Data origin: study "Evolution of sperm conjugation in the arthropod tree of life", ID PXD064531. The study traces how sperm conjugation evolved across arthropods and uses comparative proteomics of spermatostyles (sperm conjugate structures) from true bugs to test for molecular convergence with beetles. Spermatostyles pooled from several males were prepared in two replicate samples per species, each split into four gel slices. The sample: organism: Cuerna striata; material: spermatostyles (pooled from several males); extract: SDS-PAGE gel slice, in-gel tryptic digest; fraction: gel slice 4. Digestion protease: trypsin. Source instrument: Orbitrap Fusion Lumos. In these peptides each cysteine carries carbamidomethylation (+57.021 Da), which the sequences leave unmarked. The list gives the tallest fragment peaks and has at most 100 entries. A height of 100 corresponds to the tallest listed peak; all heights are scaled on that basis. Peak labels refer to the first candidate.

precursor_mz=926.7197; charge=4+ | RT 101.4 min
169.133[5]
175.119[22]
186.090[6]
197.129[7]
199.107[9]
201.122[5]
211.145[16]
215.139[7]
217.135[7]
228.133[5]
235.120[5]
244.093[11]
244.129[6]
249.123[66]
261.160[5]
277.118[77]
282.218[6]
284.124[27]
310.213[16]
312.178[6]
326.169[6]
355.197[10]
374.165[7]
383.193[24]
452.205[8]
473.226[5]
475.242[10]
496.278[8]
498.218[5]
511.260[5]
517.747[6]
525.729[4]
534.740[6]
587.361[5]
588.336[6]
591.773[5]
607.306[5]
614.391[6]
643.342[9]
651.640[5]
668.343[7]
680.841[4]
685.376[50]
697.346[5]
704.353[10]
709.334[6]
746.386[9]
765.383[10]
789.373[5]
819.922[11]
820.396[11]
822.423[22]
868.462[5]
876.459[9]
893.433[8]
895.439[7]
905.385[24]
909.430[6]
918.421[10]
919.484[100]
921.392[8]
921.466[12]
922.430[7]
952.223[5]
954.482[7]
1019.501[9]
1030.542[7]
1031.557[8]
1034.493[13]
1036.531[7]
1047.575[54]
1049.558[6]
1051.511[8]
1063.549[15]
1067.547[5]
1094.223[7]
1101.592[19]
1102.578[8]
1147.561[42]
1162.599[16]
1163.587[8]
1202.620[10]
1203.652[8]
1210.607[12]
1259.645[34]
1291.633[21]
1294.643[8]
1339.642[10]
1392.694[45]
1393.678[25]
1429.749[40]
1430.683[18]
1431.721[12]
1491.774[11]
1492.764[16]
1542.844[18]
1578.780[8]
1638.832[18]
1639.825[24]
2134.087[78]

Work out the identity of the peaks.
919.484: y7; 2134.087: y18; 277.118: b2; 249.123: a2; 1047.575: y8; 685.376: y5; 1392.694: y11; 1147.561: b21-H2O^2+; 284.124: PAD internal; 383.193: PEVG internal; 1639.825: y13 13C; 175.119: y1; 822.423: y6; 1291.633: y10; 1638.832: y13; 1162.599: y9; 211.145: IP internal; 819.922: y13^2+; 244.093: DQ internal; 1491.774: y12; 918.421: b17-H2O^2+; 475.242: y3; 643.342: PADVIF internal; 876.459: y14^2+; 746.386: y12^2+; 921.392: b8; 668.343: y5-NH3; 1030.542: y8-NH3; 215.139: TI internal; 1094.223: y29^3+; 197.129: TI-H2O internal; 244.129: DK internal; 312.178: y2; 326.169: PEV internal; 498.218: PEVGD internal; 1067.547: y18^2+; 261.160: IF internal; 201.122: VT internal; 511.260: HPIY internal

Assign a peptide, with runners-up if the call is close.
1. FEFPEVGDQGHTIIPADVIFVTEDKPHPIYHR 0.99

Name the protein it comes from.
J domain-containing protein (g.23900, A0A1B6F5N3, Cuerna arida), residues 185 to 216.